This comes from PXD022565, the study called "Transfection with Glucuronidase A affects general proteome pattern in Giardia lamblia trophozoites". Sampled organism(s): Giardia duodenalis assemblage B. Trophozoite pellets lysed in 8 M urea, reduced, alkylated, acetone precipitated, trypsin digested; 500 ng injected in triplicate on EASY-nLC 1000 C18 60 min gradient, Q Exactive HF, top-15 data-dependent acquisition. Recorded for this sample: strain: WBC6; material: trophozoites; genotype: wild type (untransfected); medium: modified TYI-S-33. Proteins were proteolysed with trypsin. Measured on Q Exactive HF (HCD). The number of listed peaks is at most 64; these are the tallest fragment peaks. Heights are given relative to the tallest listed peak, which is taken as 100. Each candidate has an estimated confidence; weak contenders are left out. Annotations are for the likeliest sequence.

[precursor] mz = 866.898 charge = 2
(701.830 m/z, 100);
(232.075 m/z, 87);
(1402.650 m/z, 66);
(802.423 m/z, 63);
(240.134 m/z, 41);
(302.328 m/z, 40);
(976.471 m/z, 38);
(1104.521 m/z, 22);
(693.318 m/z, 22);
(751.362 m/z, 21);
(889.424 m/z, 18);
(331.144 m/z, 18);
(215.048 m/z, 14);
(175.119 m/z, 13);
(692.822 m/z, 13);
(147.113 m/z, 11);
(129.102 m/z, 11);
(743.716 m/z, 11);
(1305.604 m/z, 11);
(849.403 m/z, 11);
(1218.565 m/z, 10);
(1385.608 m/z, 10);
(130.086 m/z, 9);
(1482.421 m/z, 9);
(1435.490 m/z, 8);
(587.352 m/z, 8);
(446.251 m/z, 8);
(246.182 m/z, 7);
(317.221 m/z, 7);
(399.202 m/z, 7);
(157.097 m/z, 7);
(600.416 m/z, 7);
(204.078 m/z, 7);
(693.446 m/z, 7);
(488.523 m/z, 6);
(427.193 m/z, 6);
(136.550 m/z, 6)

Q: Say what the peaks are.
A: 147.113 = y1 +K; 246.182 = y2 +V; 317.221 = y3 +A; 889.424 = y9; 976.471 = y10 +S; 1104.521 = y12 +GA; 1218.565 = y13 +N; 1305.604 = y14 +S; 1402.650 = y15 +P; 701.830 = y15 2+; 751.362 = y16 2+ +V; 232.075 = b2 +AC[+57.0215]; 331.144 = b3 +V; 129.102 = y1-H2O; 130.086 = y1-NH3; 1385.608 = y15-NH3; 692.822 = y15-H2O 2+; 693.318 = y15-NH3 2+; 204.078 = a2; 427.193 = internal PSNGA

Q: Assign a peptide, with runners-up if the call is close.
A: AC[+57.0215]VPSNGASGGNTNEAVK
Reliability: confident, 99%
Not ruled out: none in contention

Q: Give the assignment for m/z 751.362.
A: What appears at m/z 751.362 is y16 2+, namely the last 16 residues (VPSNGASGGNTNEAVK), charge 2+.

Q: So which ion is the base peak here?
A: What appears at m/z 701.830 is y15 2+, namely the last 15 residues (PSNGASGGNTNEAVK), charge 2+.

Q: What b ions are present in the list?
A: b2 and b3.